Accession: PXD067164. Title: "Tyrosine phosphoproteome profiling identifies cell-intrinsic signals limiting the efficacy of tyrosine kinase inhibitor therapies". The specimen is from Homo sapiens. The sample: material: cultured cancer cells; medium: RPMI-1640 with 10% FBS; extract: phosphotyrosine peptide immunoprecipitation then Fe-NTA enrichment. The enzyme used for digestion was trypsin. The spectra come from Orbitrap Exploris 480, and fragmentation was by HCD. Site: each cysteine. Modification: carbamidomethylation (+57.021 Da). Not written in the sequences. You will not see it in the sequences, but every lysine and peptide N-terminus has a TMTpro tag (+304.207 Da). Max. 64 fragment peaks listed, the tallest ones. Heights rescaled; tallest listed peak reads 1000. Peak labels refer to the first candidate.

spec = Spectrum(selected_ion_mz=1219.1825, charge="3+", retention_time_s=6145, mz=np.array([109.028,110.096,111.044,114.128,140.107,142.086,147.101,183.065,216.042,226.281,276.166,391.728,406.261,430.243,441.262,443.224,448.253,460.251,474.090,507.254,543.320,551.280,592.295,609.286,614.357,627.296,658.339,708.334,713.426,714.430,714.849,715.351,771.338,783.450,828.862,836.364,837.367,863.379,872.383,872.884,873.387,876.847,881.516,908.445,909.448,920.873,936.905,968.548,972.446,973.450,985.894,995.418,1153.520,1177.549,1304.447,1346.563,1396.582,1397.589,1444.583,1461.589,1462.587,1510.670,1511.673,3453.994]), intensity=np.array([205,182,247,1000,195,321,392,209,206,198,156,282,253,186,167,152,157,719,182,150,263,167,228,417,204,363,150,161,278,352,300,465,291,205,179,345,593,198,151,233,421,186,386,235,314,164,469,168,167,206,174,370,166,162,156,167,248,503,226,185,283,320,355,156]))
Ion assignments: [(276.166, "y2"), (460.251, "y4"), (708.334, "y6"), (972.446, "y8"), (406.261, "b1"), (543.320, "b2"), (614.357, "b3"), (713.426, "b4"), (920.873, "b13^2"), (443.224, "y4-NH3"), (908.445, "y8-CH4SO"), (1396.582, "y12-CH4SO"), (391.728, "b5-H3PO4^2"), (881.516, "b6-H3PO4"), (441.262, "b6-H3PO4^2"), (968.548, "b7-H3PO4"), (1177.549, "b8-H2O"), (714.849, "b11-H3PO4^2"), (836.364, "b12-H3PO4^2"), (474.090, "int DDY(ph)"), (216.042, "immonium Y(ph)"), (715.351, "b11-H3PO4^2+i")]
Peptide matches:
1) THAVS(ph)VSETDDY(ph)AEIIDEEDTYTM(ox)PSTR	0.98
Monoisotopic mass: 3654.5170 Da
Mass error: +2.4 ppm
Matched intensity: 33%
Source protein: Focal adhesion kinase 1 (PTK2, Q05397)
Position in protein: 386-413
Species: Homo sapiens
Order taken from the database: S5-A13, E14-D20, T21-Y22, T23-M24, P25-S26, T27-R28